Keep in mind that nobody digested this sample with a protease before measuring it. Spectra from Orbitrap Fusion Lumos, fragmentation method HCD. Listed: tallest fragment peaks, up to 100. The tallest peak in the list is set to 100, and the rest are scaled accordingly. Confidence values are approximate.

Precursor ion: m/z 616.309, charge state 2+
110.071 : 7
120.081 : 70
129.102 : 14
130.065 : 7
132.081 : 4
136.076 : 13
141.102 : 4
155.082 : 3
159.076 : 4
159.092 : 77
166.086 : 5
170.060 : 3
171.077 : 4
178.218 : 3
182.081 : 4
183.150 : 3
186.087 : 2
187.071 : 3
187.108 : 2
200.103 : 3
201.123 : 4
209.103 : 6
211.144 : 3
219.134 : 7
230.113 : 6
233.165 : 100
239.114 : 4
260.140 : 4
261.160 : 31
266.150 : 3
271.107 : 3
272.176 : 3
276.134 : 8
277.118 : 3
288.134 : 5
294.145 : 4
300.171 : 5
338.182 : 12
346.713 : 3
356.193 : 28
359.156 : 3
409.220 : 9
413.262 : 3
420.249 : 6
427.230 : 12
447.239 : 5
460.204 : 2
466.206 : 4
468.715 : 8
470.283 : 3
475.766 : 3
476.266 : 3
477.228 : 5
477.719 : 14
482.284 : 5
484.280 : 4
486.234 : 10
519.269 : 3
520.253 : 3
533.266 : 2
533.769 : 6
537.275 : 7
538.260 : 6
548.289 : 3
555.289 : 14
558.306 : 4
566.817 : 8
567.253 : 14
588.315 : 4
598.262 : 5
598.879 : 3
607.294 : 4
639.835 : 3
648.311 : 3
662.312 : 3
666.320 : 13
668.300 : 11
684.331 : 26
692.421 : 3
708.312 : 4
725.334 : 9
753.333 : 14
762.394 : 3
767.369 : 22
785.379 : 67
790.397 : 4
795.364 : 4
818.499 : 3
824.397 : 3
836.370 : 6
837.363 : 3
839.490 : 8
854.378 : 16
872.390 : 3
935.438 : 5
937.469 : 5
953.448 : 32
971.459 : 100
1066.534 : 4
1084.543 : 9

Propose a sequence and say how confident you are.
FLWTEQAHTV
Confidence: confident
Next best: none

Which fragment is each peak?
y2 219.134; y3 356.193; y4 427.230; y5 555.289; y6 684.331; y7 785.379; y8 971.459; y8++ 486.234; y9 1084.543; b2 261.160; b3 447.239; b4 548.289; y2-H2O 201.123; y3-H2O 338.182; y4-H2O 409.220; y5-H2O 537.275; y5-NH3 538.260; y6-H2O 666.320; y7-H2O 767.369; y8-H2O 953.448; y8-H2O++ 477.228; y8-NH3++ 477.719; y9-H2O 1066.534; y9-H2O++ 533.769; a2 233.165; int QA 200.103; int AH 209.103; int HT 239.114; int WT-CO 260.140; int LW-CO 272.176; int WT 288.134; int LW 300.171; int TEQ 359.156; int EQAH 466.206; immonium H 110.071; immonium F 120.081; immonium W 159.092

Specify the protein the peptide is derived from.
Leptin receptor (LEPR, P48357), residues 703 to 712.

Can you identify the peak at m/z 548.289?
Peak at m/z 548.289, assigned b4: the first 4 residues (FLWT), charge 1+.